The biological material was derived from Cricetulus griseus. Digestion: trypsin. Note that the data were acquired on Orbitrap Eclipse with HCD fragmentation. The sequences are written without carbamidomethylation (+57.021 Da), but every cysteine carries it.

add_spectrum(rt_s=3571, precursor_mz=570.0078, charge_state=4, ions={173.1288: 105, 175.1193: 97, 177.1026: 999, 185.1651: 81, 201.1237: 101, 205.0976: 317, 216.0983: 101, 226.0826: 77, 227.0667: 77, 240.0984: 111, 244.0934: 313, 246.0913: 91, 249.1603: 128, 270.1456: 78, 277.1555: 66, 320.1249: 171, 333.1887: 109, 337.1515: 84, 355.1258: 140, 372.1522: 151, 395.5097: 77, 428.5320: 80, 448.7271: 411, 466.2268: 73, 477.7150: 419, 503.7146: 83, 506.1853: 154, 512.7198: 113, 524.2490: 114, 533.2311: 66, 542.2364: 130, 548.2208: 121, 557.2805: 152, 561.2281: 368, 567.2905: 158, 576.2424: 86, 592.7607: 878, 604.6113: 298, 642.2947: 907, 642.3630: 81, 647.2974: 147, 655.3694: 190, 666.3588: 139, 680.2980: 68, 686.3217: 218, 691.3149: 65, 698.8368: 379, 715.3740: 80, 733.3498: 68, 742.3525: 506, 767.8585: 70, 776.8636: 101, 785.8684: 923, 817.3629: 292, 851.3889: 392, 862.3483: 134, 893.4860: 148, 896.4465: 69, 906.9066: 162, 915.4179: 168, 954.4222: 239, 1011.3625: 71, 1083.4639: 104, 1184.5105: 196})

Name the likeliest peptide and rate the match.
GFDQQMSSLVTEHMESHGTR
Reliability: 0.99

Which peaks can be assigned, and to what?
{"internal-SL-28": 173.1288, "y1": 175.1193, "a2": 177.1026, "internal-SL": 201.1237, "b2": 205.0976, "internal-DQ-28": 216.0983, "internal-DQ": 244.0934, "b3": 320.1249, "y3": 333.1887, "internal-DQQ": 372.1522, "y10(3+)": 395.5097, "y11(3+)": 428.5320, "y12(3+)": 466.2268, "y8(2+)": 477.7150, "y14(3+)": 524.2490, "y9-18(2+)": 533.2311, "y9(2+)": 542.2364, "y5": 557.2805, "b5": 576.2424, "y10(2+)": 592.7607, "y11(2+)": 642.2947, "y6": 686.3217, "y12(2+)": 698.8368, "y13-18(2+)": 733.3498, "y13(2+)": 742.3525, "y14-18(2+)": 776.8636, "y14(2+)": 785.8684, "y7": 817.3629, "y15(2+)": 851.3889, "y16-17(2+)": 906.9066, "y16(2+)": 915.4179, "y8": 954.4222, "y9": 1083.4639, "y10": 1184.5105}

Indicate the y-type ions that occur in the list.
y1, y3, y5, y6, y7, y8, y9, y10, y11, y12, y13, y14, y15 and y16.

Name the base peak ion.
The signal at m/z 177.1026 corresponds to a2, namely the first 2 residues (GF), charge 1+, minus CO.

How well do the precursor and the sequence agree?
theoretical_mz=570.0060; error=+3.1 ppm.